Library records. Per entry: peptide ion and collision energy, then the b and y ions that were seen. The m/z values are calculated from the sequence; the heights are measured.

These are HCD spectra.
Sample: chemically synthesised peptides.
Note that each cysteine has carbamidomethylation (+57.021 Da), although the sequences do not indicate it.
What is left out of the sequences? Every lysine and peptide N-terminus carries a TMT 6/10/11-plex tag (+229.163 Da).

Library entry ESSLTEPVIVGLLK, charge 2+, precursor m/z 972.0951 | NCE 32
1. (876.451 100) <b6>
2. (1067.739 84) <y8>
3. (659.465 54) <y4>
4. (376.276 49) <y1>
5. (758.534 35) <y5>
6. (646.361 32) <b4>
7. (747.409 31) <b5>
8. (489.360 28) <y2>
9. (1072.572 26) <b8>
10. (359.213 24) <b1>
11. (1185.656 23) <b9>
12. (533.277 22) <b3>
13. (1297.829 21) <y10>
14. (871.618 20) <y6>
15. (1284.725 20) <b10>
16. (1196.782 15) <y9>
17. (446.245 13) <b2>
18. (602.444 9) <y3>
19. (1454.830 9) <b12>
20. (1584.977 9) <y13>
21. (1341.746 8) <b11>
22. (1567.914 8) <b13>
23. (1410.913 6) <y11>
24. (1497.945 5) <y12>

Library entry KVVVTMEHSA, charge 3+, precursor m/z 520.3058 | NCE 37
1. (493.344 100) <b5^2>
2. (623.386 66) <b7^2>
3. (442.820 44) <b4^2>
4. (558.864 43) <b6^2>
5. (393.286 38) <b3^2>
6. (343.752 18) <b2^2>
7. (177.087 11) <y2>
8. (294.218 10) <b1^2>
9. (314.146 9) <y3>
10. (985.681 6) <b5>
11. (884.633 5) <b4>
12. (785.565 4) <b3>
13. (587.428 3) <b1>
14. (686.497 2) <b2>
15. (1245.764 2) <b7>

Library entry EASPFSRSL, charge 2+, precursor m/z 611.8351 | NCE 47
1. (517.282 100) <b3>
2. (359.213 44) <b1>
3. (430.250 39) <b2>
4. (219.134 13) <y2>
5. (864.457 10) <y8>
6. (132.102 9) <y1>
7. (706.388 9) <y6>
8. (761.403 9) <b5>
9. (375.235 5) <y3>
10. (462.267 5) <y4>
11. (793.420 4) <y7>
12. (848.435 4) <b6>
13. (502.772 3) <b7^2>
14. (614.335 3) <b4>
15. (546.288 2) <b8^2>

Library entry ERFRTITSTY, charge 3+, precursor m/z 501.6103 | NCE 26
1. (182.081 100) <y1>
2. (661.375 97) <b9^2>
3. (610.851 49) <b8^2>
4. (283.129 28) <y2>
5. (567.335 11) <b7^2>
6. (662.382 10) <b3>
7. (258.161 7) <b2^2>
8. (572.809 7) <y9^2>
9. (516.811 6) <b6^2>
10. (359.213 5) <b1>
11. (409.745 5) <b4^2>
12. (988.510 3) <y8>
13. (370.161 2) <y3>

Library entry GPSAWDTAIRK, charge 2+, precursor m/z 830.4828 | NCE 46
1. (376.276 100) <y1>
2. (287.192 79) <b1>
3. (843.420 69) <b6>
4. (817.546 68) <y5>
5. (542.314 47) <b4>
6. (471.276 37) <b3>
7. (944.468 25) <b7>
8. (1015.505 25) <b8>
9. (728.393 17) <b5>
10. (532.377 15) <y2>
11. (1128.589 11) <b9>
12. (716.498 10) <y4>
13. (1118.652 8) <y7>
14. (932.573 7) <y6>
15. (384.244 6) <b2>
16. (645.461 6) <y3>

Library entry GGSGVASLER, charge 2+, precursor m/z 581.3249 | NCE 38
1. (175.119 100) <y1>
2. (745.404 41) <b7>
3. (658.372 34) <b6>
4. (587.335 32) <b5>
5. (987.531 22) <b9>
6. (858.488 12) <b8>
7. (488.267 11) <b4>
8. (287.192 7) <b1>
9. (304.162 7) <y2>
10. (575.315 7) <y5>
11. (731.405 6) <y7>
12. (875.458 6) <y9>
13. (344.213 5) <b2>
14. (431.245 4) <b3>
15. (504.278 4) <y4>

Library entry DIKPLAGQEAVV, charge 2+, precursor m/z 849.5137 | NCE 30
1. (741.440 100) <b10^2>
2. (705.922 81) <b9^2>
3. (790.974 46) <b11^2>
4. (641.400 27) <b8^2>
5. (548.860 15) <b6^2>
6. (345.197 12) <b1>
7. (815.539 8) <b3>
8. (577.371 7) <b7^2>
9. (217.155 4) <y2>
10. (458.281 4) <b2>
11. (883.488 2) <y9>
12. (1025.676 2) <b5>
13. (1096.713 2) <b6>
14. (1153.734 1) <b7>
15. (1281.793 1) <b8>

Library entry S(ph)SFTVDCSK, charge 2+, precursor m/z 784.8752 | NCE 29
1. (623.338 100) <y3>
2. (738.365 42) <y4>
3. (397.169 33) <b1>
4. (376.276 32) <y1>
5. (946.412 23) <b6>
6. (938.481 21) <y6>
7. (1172.582 21) <y8>
8. (837.434 18) <y5>
9. (463.308 17) <y2>
10. (1085.550 11) <y7>
11. (631.269 8) <b3>
12. (831.385 5) <b5>

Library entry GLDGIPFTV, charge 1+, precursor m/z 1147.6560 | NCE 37
1. (572.324 100) <b4>
2. (515.303 74) <b3>
3. (685.408 22) <b5>
4. (287.192 13) <b1>
5. (400.276 10) <b2>
6. (219.134 3) <y2>
7. (463.255 2) <y4>
8. (782.461 2) <b6>
9. (929.529 1) <b7>

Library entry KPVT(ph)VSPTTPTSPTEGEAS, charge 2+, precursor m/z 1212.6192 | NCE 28
1. (587.428 100) <b1>
2. (1449.812 100) <b9>
3. (1150.664 63) <b6>
4. (1160.098 54) <b18^2>
5. (975.427 53) <y10>
6. (690.294 46) <y7>
7. (1063.632 46) <b5>
8. (1734.944 45) <b12>
9. (1124.579 38) <b17^2>
10. (1031.547 32) <b15^2>
11. (867.976 31) <b12^2>
12. (783.549 20) <b3>
13. (1348.764 19) <b8>
14. (1647.912 17) <b11>
15. (1060.058 16) <b16^2>
16. (725.410 15) <b9^2>
17. (777.326 14) <y8>
18. (1274.575 10) <y13>
19. (824.460 9) <b11^2>
20. (964.563 9) <b4>
21. (1076.474 9) <y11>
22. (1361.607 8) <y14>
23. (916.502 4) <b13^2>